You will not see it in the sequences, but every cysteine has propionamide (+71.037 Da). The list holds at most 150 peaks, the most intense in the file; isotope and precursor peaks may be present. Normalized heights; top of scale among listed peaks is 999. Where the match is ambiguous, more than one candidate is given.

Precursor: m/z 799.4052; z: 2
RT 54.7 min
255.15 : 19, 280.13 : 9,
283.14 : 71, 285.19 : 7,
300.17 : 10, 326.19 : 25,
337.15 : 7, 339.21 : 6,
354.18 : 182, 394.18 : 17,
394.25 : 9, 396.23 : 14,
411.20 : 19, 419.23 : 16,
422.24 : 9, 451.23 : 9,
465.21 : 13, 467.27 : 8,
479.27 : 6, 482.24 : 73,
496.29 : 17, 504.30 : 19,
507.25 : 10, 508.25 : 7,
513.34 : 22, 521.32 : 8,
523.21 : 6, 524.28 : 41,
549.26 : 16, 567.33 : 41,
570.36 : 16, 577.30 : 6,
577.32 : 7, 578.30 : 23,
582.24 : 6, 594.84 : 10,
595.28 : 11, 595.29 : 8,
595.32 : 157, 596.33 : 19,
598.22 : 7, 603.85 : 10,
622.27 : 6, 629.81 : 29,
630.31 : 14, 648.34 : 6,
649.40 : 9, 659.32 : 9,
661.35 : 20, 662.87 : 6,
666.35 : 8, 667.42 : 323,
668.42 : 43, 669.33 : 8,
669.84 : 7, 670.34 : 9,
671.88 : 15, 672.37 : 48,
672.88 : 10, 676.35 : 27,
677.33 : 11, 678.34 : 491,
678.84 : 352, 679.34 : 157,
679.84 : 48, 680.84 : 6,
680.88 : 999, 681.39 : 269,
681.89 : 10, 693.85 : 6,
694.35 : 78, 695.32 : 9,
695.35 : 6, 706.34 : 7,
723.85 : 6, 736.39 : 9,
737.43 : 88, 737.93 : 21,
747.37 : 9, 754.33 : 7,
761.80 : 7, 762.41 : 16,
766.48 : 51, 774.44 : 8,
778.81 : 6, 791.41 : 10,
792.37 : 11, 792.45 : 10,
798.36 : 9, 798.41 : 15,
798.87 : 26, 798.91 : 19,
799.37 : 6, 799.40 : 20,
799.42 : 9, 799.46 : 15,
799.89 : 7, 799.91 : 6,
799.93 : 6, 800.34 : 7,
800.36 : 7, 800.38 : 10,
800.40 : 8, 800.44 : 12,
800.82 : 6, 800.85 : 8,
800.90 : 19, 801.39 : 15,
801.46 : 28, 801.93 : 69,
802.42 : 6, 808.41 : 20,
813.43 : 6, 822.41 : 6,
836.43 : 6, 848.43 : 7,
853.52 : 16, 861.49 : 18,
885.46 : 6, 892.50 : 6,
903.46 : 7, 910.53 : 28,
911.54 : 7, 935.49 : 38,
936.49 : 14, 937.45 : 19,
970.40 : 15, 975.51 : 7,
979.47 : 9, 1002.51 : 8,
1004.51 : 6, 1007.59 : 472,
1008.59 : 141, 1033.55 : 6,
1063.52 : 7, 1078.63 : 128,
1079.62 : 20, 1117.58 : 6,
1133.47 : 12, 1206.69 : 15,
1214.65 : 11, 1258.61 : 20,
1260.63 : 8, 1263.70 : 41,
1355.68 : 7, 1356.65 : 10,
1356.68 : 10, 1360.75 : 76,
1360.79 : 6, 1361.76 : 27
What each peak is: y4 at 419.23, y6 +IE at 661.35, y7 +I at 774.44, y8 +E at 903.46, y11 +PEE at 1258.61, y11^2 at 629.81, y12 +P at 1355.68, y12^2 at 678.34, b6 at 695.32, b8 +EI at 937.45, y8-H2O at 885.46, y12-H2O^2 at 669.33, y11^2 M+1 at 630.31, y12-H2O^2 M+1 at 669.84, y12-H2O^2 M+2 at 670.34, y12^2 M+1 at 678.84, y12^2 M+2 at 679.34, y12^2 M+3 at 679.84, y12 M+1 at 1356.68
Possible peptides:
  LEPPEEEIIEGNTK [90%]
Modified residues: none
Molecular formula: C69H112N16O27
Precursor error: +4.7 ppm
Share of listed intensity explained: 21%
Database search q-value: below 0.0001
Source protein: N-terminal EF-hand calcium-binding protein 1 (NECAB1, Q8N987)
Residues: 235-248
Order not shown by the fragments: L1-E2, P4-E6, I9-E10, G11-K14

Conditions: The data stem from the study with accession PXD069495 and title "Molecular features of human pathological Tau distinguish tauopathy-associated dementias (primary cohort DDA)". Species: Homo sapiens. Sample details: material: cerebral cortex; clinical group: chronic traumatic encephalopathy; extract: sarkosyl-insoluble fraction. Protein cleavage by trypsin. Instrument: timsTOF Pro.